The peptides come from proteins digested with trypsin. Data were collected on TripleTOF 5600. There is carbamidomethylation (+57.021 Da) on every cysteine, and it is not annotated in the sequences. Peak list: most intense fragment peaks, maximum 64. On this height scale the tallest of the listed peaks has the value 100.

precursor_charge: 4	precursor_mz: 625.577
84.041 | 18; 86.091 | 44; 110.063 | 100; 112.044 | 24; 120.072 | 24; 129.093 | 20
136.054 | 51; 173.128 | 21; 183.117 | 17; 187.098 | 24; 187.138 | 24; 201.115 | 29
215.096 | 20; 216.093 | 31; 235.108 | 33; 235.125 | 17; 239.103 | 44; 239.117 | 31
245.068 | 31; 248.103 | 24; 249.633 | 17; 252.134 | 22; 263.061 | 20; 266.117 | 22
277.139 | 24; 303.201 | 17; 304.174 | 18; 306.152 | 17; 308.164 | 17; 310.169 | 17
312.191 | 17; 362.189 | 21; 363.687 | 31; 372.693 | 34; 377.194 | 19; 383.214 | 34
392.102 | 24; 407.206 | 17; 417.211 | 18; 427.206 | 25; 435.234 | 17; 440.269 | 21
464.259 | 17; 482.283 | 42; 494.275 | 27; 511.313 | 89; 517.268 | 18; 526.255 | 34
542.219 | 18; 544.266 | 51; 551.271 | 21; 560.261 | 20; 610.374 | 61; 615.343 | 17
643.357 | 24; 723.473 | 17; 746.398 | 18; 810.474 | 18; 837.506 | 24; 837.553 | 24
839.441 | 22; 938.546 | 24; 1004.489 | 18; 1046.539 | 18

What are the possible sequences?
HTAPHVTLM[+15.9949]DEVDVTNLVAHRK (prob. 99%)

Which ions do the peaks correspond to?
239.117 b2, 363.687 b7-H2O^2+, 372.693 b7^2+, 407.206 b4, 435.234 PHVT internal, 440.269 y3, 494.275 y4-NH3, 511.313 y4, 526.255 b5-H2O, 544.266 b5, 551.271 b10-H2O^2+, 560.261 b10^2+, 610.374 y5, 723.473 y6, 837.506 y7, 839.441 b8-H2O, 938.546 y8, 1004.489 b9

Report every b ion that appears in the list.
b2, b4, b5, b7, b9 and b10.

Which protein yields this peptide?
Dihydrolipoyllysine-residue acetyltransferase component of pyruvate dehydrogenase complex (pdhC, P21883), residues 233 to 254.